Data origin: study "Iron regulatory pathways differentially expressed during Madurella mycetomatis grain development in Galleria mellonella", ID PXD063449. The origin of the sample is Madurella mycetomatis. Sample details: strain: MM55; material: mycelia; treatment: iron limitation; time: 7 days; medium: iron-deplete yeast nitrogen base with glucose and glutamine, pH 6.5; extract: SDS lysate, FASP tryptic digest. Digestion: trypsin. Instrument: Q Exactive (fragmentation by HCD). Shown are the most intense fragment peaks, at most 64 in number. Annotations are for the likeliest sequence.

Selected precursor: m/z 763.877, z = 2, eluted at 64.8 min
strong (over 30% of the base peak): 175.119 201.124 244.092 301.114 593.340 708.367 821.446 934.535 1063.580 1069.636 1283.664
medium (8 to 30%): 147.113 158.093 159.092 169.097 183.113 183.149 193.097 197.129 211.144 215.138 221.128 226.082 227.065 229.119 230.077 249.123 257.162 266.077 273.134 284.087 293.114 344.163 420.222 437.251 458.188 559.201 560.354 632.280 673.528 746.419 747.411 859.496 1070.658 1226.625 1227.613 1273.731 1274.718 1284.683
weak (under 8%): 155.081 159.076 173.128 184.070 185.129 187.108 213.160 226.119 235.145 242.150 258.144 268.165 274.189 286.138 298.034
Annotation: 175.119 (y1), 274.189 (y2), 437.251 (y3), 593.340 (y5), 708.367 (y6), 821.446 (y7), 934.535 (y8), 1063.580 (y9), 1283.664 (y11), 244.092 (b2), 301.114 (b3), 158.093 (y1-NH3), 257.162 (y2-NH3), 420.222 (y3-NH3), 226.082 (b2-H2O), 227.065 (b2-NH3), 284.087 (b3-NH3), 286.138 (internal-LDG), 293.114 (internal-YE)
Rank 1: DQGYEILDGVYVR
How sure: near certain, 99%
Could also be: none close
PTMs: none; Formula: C68H103N17O23; Monoisotopic mass: 1525.7413 Da; Backbone bonds with an ion: 10 of 12; Source protein: 1,3-beta-glucan synthase (MMYC01_201347, A0A175WHP8); Protein positions: 411-423; Order not shown by the fragments: D1-Q2, G9-V10
Probably co-isolated: DINDVTGSLVGFPIIADKERK, 3+, precursor 763.08. Ions: 147.113 (y1), 229.119 (b2), 458.188 (b4), 560.354 (y4), 746.419 (y6), 859.496 (y7), 1069.636 (y9), 1273.731 (y11)